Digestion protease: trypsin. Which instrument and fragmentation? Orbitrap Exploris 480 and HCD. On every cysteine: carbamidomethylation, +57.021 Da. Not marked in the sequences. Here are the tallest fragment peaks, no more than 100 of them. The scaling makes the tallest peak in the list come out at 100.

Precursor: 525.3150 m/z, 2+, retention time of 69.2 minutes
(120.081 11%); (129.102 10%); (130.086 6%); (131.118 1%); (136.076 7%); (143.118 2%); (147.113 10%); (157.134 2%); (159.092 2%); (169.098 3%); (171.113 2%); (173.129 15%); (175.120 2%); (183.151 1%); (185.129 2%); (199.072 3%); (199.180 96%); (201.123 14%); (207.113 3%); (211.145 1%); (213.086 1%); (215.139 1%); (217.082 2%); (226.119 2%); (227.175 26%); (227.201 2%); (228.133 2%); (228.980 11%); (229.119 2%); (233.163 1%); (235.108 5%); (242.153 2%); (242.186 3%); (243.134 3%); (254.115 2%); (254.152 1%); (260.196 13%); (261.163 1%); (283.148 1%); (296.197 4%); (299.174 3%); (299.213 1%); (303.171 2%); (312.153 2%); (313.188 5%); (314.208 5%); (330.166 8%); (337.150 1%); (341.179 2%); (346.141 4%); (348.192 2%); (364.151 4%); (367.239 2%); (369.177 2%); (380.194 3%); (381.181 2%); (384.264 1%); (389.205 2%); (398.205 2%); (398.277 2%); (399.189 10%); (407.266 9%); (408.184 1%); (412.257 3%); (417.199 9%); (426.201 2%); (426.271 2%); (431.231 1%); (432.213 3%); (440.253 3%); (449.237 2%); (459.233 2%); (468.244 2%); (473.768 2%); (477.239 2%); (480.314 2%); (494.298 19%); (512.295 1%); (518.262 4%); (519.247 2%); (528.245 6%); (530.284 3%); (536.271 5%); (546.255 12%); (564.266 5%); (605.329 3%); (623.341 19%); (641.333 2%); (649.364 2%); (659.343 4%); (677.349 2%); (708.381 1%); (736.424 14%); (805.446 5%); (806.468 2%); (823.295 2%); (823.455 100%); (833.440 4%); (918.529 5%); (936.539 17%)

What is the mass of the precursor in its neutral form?
Applying (m/z − 1.00728) × 2 yields 1048.615 Da.

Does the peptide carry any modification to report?
No reportable modification.

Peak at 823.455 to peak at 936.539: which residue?
A gap of 113.084 fits leucine or isoleucine (L/I), residue mass 113.084.

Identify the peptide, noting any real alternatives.
LLSLESFLK
Confidence in the match: firm, 99%

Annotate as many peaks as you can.
823.455: y7+ | 199.180: a2+ | 227.175: b2+ | 623.341: y5+ | 494.298: y4+ | 936.539: y8+ | 173.129: internal-LS-CO | 736.424: y6+ | 201.123: internal-LS | 260.196: y2+ | 120.081: imm. F | 147.113: y1+ | 129.102: y1-H2O+ | 407.266: y3+ | 417.199: internal-SLES | 330.166: internal-SLE | 130.086: y1-NH3+ | 235.108: internal-SF | 314.208: b3+ | 805.446: y7-H2O+ | 918.529: y8-H2O+ | 296.197: b3-H2O+ | 364.151: internal-ESF | 346.141: internal-ESF-H2O | 605.329: y5-H2O+ | 243.134: internal-LE | 207.113: internal-SF-CO | 242.186: y2-H2O+ | 199.072: internal-ES-H2O | 348.192: internal-SFL | 303.171: y5-H2O++ | 312.153: internal-SLE-H2O | 217.082: internal-ES | 215.139: internal-LE-CO

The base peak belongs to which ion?
The identity of the m/z 823.455 peak is y7+: the last 7 residues (SLESFLK), charge 1+.